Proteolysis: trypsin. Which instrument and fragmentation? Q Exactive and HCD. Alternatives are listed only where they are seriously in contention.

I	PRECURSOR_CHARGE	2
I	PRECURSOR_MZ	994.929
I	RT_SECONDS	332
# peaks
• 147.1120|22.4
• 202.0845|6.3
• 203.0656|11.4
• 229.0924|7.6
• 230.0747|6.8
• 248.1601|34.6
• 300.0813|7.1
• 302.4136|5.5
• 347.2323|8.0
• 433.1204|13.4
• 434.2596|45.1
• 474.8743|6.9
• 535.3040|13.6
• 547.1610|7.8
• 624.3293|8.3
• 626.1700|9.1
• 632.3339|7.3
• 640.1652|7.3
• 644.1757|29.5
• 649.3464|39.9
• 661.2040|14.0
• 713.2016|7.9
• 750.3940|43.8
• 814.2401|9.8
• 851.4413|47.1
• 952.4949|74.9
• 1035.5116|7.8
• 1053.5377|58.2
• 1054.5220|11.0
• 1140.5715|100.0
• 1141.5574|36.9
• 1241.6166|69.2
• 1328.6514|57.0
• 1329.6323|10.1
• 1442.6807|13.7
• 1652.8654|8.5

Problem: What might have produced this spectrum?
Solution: SDDDNNSTSTTTTNTSVTK
Assignment confidence: 99%

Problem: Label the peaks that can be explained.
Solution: 1140.5715 [y11]; 952.4949 [y9]; 1241.6166 [y12]; 1053.5377 [y10]; 1328.6514 [y13]; 851.4413 [y8]; 434.2596 [y4]; 750.3940 [y7]; 649.3464 [y6]; 248.1601 [y2]; 644.1757 [b6-17]; 147.1120 [y1]; 661.2040 [b6]; 1442.6807 [y14]; 535.3040 [y5]; 433.1204 [b4]; 203.0656 [b2]; 347.2323 [y3]; 547.1610 [b5]; 229.0924 [internal NN]; 300.0813 [b3-18]; 230.0747 [internal DN]